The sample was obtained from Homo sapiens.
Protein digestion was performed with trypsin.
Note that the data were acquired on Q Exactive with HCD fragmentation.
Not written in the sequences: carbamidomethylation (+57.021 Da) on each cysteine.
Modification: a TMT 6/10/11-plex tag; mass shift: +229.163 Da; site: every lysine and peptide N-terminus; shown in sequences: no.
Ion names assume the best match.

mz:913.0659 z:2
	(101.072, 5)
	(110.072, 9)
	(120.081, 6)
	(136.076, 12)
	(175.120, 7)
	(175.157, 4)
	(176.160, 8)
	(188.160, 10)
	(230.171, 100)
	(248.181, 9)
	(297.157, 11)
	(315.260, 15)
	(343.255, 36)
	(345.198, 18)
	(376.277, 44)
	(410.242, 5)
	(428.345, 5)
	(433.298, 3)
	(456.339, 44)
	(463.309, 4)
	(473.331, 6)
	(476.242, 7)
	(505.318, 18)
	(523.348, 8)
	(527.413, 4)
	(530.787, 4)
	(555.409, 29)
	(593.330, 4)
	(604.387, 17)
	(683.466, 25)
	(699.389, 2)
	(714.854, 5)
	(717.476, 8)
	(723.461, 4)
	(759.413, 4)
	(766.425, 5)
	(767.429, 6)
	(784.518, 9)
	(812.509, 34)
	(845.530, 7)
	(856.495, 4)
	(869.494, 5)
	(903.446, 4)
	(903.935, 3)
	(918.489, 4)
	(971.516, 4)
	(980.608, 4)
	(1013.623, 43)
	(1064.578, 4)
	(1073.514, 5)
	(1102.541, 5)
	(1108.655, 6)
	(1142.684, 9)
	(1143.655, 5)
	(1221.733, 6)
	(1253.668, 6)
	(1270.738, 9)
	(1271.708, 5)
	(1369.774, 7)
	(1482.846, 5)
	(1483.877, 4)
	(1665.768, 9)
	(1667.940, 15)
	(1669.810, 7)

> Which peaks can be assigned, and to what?
m/z 376.28: y1
m/z 505.32: y2
m/z 604.39: y3
m/z 717.48: y4
m/z 845.53: y5
m/z 1013.62: y7
m/z 1270.74: y9
m/z 1369.77: y10
m/z 343.26: b1
m/z 456.34: b2
m/z 555.41: b3
m/z 683.47: b4
m/z 812.51: b5
m/z 980.61: b7
m/z 1108.66: b8
m/z 1221.73: b9
m/z 315.26: a1
m/z 428.35: a2
m/z 527.41: a3
m/z 784.52: a5
m/z 297.16: PAQ internal
m/z 410.24: PAQI internal
m/z 101.07: imm. Q
m/z 230.17: cleaved tag

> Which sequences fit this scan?
LLVQEPAQIVEK
How sure: confident, 99%
Other contenders: none

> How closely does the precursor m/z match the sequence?
m/z calculated: 913.0636. Resulting error: +2.5 ppm.